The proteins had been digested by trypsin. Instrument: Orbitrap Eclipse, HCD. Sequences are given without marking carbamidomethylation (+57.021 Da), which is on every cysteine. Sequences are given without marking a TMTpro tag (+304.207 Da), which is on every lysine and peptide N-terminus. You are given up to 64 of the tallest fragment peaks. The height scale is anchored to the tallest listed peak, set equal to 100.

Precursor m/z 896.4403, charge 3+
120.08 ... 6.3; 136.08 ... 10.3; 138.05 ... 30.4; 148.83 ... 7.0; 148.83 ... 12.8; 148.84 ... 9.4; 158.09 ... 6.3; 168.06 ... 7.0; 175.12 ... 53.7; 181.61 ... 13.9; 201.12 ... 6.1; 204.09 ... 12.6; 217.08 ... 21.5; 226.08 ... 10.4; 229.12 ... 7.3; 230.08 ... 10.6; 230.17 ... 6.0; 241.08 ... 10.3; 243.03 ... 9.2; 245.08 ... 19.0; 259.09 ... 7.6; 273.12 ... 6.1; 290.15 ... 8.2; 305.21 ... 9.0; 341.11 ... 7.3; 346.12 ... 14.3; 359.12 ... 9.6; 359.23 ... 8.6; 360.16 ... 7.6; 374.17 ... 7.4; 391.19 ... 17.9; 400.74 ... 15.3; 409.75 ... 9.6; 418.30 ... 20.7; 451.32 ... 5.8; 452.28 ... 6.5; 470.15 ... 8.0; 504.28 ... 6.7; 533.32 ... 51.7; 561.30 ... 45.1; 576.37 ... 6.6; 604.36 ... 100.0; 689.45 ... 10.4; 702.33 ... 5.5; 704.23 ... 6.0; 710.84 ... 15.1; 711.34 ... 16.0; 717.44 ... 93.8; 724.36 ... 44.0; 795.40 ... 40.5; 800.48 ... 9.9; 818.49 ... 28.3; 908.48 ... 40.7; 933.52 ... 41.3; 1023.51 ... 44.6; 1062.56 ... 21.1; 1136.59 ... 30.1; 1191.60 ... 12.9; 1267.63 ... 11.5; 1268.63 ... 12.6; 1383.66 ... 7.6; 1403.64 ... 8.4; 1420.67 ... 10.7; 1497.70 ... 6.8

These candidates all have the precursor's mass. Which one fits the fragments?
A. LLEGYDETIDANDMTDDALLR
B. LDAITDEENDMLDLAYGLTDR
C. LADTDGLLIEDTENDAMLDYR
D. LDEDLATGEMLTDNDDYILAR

B, i.e. LDAITDEENDMLDLAYGLTDR. b and y ion matches: 3 for A, 20 for B, 3 for C and 4 for D.

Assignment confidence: high
Peak identities:
imm. Y 136.08
y1-NH3 158.09
y1 175.12
LD-CO internal 201.12
TD internal 217.08
LD internal 229.12
ND internal 230.08
EE-H2O internal 241.08
DE internal 245.08
EE internal 259.09
y2-NH3 273.12
y2 290.15
intact tag 305.21
END-H2O internal 341.11
TDE internal 346.12
END internal 359.12
DML internal 360.16
y3-NH3 374.17
y3 391.19
b1 418.30
y4 504.28
b2 533.32
y5 561.30
a3 576.37
b3 604.36
a4 689.45
b4 717.44
y6 724.36
y7 795.40
b5-H2O 800.48
b5 818.49
y8 908.48
b6 933.52
y9 1023.51
b7 1062.56
y10 1136.59
b8 1191.60
y11 1267.63
y11 isotope 1268.63
b10-NH3 1403.64
b10 1420.67